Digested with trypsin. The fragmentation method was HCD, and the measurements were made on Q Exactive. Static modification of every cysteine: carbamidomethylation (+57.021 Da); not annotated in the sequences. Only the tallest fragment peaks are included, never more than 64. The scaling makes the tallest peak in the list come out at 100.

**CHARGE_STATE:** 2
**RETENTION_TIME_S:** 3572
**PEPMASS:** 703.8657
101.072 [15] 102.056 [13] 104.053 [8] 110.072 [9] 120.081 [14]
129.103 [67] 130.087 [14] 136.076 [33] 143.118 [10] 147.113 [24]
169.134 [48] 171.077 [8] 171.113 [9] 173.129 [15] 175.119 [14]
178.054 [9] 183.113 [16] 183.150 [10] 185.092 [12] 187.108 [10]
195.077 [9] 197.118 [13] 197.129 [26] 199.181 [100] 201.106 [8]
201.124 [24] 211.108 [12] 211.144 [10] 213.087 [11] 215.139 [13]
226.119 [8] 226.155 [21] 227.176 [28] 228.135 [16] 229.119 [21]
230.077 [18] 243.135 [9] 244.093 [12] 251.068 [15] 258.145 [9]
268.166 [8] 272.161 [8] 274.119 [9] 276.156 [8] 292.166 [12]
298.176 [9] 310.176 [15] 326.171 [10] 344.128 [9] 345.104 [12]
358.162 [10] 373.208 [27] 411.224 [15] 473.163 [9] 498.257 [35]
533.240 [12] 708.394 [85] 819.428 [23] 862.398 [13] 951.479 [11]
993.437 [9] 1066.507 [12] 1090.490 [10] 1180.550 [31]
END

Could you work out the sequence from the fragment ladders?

For precursor m/z 703.8657 and charge 2+: neutral mass 1405.717 Da.

Here is the y series, read from the C-terminus and starting from water plus a proton (19.018):
y1 147.113: +128.095 = K
y2 310.176: +163.063 = Y
y3 411.224: +101.048 = T
y4 498.257: +87.033 = S
y6 708.394: +210.137 = a gap that could be L/I + P
y8 951.479: +243.085 = a gap that could be D + Q, or E + N, or G + W
y9 1066.507: +115.028 = D
y10 1180.550: +114.043 = N
Intact peptide (MH+) less the final y ion: 226.17 = a mass that would fit L/I + L/I

The steps fix (226.17 Da)ND(243.085 Da)(210.137 Da)STYK, where a mass stands for residues that they leave open.

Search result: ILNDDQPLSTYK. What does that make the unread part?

Gap 226.17 -> IL (226.168)
Gap 243.085 -> DQ (243.086)
Gap 210.137 -> PL (210.137)
Whole peptide: calculated 1405.709 Da, measured 1405.717.

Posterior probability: 0.99
Matched peaks: immonium Q at 101.072, y1-H2O+ at 129.103, y1-NH3+ at 130.087, immonium Y at 136.076, y1+ at 147.113, a2+ at 199.181, b2+ at 227.176, y2-H2O+ at 292.166, internal PLS at 298.176, y2+ at 310.176, internal NDD at 345.104, y3+ at 411.224, internal NDDQ at 473.163, y4+ at 498.257, y6+ at 708.394, y7-NH3+ at 819.428, y8+ at 951.479, y9+ at 1066.507, y10+ at 1180.550